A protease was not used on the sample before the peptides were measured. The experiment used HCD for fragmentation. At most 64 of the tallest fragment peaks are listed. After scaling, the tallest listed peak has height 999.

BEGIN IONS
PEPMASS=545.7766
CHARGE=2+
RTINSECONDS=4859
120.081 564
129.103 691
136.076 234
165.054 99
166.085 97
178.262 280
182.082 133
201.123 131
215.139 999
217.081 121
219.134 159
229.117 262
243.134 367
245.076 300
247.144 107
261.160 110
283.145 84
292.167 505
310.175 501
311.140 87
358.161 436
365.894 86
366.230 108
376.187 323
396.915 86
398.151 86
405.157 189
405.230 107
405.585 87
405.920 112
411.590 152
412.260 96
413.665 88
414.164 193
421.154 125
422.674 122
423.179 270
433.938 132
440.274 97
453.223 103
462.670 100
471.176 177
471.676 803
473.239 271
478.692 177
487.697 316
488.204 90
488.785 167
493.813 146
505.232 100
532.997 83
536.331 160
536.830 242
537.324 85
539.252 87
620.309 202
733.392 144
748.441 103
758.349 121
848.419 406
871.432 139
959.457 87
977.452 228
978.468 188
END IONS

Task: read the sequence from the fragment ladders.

From precursor m/z 545.7766 and charge 2+, the neutral mass comes to 1089.539 Da.

y ions, from the C-terminus, starting at water plus a proton (19.018):
y1 182.082: +163.064 = Y
y2 310.175: +128.093 = K
y3 473.239: +163.064 = Y
y4 620.309: +147.070 = F
y5 733.392: +113.083 = L/I
y6 848.419: +115.027 = D
y7 977.452: +129.033 = E
Delta (MH+ - last y): 113.09 = L/I

b series read N-terminus first; origin at a proton (1.007):
b2 243.134: +242.127 = a gap that fits E + L/I, or K + N (order open)
b3 358.161: +115.027 = D

The matching peptide is LEDLFYKY; 1089.538 Da is its calculated mass. Telling L from I takes more than these masses.

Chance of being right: 99%
Peak annotations:
y1 +Y: 182.082
y2 +K: 310.175
y3 +Y: 473.239
y4 +F: 620.309
y5 +L: 733.392
y6 +D: 848.419
y7 +E: 977.452
b2 +LE: 243.134
b3 +D: 358.161
y2-H2O: 292.167
y7-H2O: 959.457
a2: 215.139
DLF internal: 376.187
EDLF internal: 505.232
DLFY internal: 539.252
F immonium: 120.081
Y immonium: 136.076